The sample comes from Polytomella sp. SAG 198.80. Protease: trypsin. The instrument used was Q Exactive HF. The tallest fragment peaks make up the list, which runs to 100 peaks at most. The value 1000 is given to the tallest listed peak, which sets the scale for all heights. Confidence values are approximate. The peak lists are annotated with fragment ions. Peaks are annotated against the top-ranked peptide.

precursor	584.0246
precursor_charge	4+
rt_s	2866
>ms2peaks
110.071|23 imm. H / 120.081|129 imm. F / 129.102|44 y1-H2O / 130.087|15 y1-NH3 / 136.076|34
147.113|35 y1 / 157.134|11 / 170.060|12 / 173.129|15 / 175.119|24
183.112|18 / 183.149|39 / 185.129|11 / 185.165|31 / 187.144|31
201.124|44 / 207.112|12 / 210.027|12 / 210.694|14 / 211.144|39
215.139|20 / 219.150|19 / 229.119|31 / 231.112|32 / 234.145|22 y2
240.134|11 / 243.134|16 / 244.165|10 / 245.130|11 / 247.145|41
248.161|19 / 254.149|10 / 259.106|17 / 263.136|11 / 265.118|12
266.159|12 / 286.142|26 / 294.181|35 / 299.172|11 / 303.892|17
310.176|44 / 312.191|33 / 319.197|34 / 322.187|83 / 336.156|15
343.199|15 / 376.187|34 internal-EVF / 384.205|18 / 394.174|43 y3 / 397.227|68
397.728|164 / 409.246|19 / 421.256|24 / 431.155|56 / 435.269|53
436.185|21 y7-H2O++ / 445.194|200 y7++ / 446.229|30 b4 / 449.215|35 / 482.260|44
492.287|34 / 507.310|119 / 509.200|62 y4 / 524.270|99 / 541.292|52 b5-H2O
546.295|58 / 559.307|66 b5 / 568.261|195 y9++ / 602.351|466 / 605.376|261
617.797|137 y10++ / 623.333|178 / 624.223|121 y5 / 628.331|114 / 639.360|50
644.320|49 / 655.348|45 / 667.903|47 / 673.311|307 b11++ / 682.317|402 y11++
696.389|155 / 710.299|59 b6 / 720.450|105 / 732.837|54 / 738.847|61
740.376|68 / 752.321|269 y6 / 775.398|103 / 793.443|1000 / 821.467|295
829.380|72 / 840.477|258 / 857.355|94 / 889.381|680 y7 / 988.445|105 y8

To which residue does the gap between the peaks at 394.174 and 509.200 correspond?
Taking the difference yields 115.026, in agreement with aspartate (D), residue mass 115.027.

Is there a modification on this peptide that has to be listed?
Reportable modification: yes; trioxidation on C6 and carbamidomethylation on C17.

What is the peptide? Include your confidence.
KTDTLC[+47.9847]FIEVFVHKDDC[+57.0215]SK
P(correct): 0.90

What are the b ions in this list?
b4, b5, b6 and b11.

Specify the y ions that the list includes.
y1, y2, y3, y4, y5, y6, y7, y8, y9, y10 and y11.

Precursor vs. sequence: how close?
Theoretical m/z 584.0252; mass error -1.0 ppm.